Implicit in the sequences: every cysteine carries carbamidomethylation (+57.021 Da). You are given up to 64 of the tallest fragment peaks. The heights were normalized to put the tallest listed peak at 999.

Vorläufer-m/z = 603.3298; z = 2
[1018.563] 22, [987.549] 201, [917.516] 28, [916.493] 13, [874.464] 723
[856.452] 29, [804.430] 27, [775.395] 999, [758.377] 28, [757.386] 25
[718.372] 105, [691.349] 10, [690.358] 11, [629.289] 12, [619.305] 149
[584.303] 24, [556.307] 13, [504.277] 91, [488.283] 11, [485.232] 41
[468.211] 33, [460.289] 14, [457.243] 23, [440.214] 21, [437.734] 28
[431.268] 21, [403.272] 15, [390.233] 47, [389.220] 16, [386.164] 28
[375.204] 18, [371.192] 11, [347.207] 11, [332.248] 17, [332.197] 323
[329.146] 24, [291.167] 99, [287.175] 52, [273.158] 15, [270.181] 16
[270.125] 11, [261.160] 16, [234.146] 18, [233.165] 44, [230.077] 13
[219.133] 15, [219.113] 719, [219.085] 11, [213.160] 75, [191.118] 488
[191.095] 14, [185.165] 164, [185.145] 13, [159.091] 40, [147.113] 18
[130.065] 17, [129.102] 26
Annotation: 147.113 = y1 | 234.146 = y2 | 291.167 = y3 | 390.233 = y4 | 504.277 = y5 | 619.305 = y6 | 718.372 = y7 | 775.395 = y8 | 874.464 = y9 | 437.734 = y9^2+ | 987.549 = y10 | 219.113 = b2 | 332.197 = b3 | 431.268 = b4 | 488.283 = b5 | 129.102 = y1-18 | 273.158 = y3-18 | 757.386 = y8-18 | 856.452 = y9-18 | 191.118 = a2 | 403.272 = a4 | 460.289 = a5 | 185.165 = IV-28 internal | 213.160 = IV internal | 230.077 = DN internal | 233.165 = FI-28 internal | 261.160 = FI internal | 270.181 = IVG internal | 329.146 = VDN internal | 371.192 = VGVD internal | 386.164 = GVDN internal
Peptide call: AFIVGVDNVGSK, 99%
Mods: none; Monoisotopic mass: 1204.6452 Da; Bond coverage: 10 of 11; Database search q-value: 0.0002; Species: Ramazzottius varieornatus; Neutral mass: 1204.645 Da; Residues whose order the peaks leave open: A1-F2

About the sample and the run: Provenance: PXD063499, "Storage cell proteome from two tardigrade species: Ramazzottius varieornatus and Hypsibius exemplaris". Species listed for the study: Ramazzottius varieornatus and Hypsibius exemplaris. The sample: material: storage cells; treatment: starved 48 h. Digestion enzyme: trypsin. The spectra come from Orbitrap Exploris 480, and fragmentation was by HCD.